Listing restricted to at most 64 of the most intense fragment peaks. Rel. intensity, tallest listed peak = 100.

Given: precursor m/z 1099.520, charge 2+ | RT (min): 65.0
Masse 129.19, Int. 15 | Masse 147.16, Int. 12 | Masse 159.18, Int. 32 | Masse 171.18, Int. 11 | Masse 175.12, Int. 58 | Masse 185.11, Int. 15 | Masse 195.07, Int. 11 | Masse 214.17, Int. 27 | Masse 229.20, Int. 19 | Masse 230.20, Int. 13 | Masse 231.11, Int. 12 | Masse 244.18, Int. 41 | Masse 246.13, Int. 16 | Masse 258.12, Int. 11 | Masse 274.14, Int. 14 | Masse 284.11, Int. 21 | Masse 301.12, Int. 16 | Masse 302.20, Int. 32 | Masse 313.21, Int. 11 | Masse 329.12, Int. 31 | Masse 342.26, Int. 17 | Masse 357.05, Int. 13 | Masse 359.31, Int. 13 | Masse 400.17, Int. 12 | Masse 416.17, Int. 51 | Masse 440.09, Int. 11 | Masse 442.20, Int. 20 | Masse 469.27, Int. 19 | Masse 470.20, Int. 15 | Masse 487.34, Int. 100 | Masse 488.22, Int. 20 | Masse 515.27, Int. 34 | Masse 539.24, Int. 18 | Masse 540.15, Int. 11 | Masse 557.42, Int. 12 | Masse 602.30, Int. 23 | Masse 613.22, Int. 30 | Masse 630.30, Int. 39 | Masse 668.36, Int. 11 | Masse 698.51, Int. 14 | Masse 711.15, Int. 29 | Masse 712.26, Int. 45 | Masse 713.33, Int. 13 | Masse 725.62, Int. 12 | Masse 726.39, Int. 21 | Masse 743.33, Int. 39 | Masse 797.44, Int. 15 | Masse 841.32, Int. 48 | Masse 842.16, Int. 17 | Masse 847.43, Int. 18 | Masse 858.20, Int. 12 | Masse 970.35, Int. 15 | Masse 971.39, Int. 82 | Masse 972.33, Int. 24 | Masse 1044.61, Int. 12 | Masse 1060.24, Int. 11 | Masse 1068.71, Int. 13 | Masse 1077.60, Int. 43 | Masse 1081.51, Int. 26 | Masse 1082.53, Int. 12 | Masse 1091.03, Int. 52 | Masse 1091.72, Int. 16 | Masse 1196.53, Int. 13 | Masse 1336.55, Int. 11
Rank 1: WNTDNTLGTEITVEDQLAR plus a sodium ion in place of a proton (+21.982 Da), site not determined - 40%
Observed mass: 2197.025 Da
Assigned peaks: {"175.12": "y1", "229.20": "y2-NH3", "246.13": "y2", "284.11": "b2-NH3", "301.12": "b2", "342.26": "y3-NH3", "359.31": "y3", "469.27": "y4-H2O", "487.34": "y4", "488.22": "y4 M+1", "539.24": "b4", "602.30": "y5", "726.39": "a6", "1044.61": "y9"}

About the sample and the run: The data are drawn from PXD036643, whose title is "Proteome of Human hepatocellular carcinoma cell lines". Species sampled: Homo sapiens. Proteomic profiling of nine commonly used hepatocellular carcinoma cell lines, with each cell line's digest fractionated by high-pH reversed-phase chromatography into six fractions and analysed by data-dependent LC-MS/MS. The aim is a proteome overview of the cell lines and a spectral library for DIA quantification. The runs here are the six fractions of one replicate of the HCCLM3 cell line. Recorded for this sample: run type: fraction series; strain: HCCLM3; material: cultured cells; health: hepatocellular carcinoma; medium: DMEM with 10% fetal bovine serum; extract: whole-cell lysate tryptic peptides, high-pH reversed-phase fractionated; fraction: 3. The sample was digested using trypsin. The measurements used Q Exactive HF as the mass spectrometer and HCD for fragmentation. Expect fragment mass errors of up to 0.5 m/z.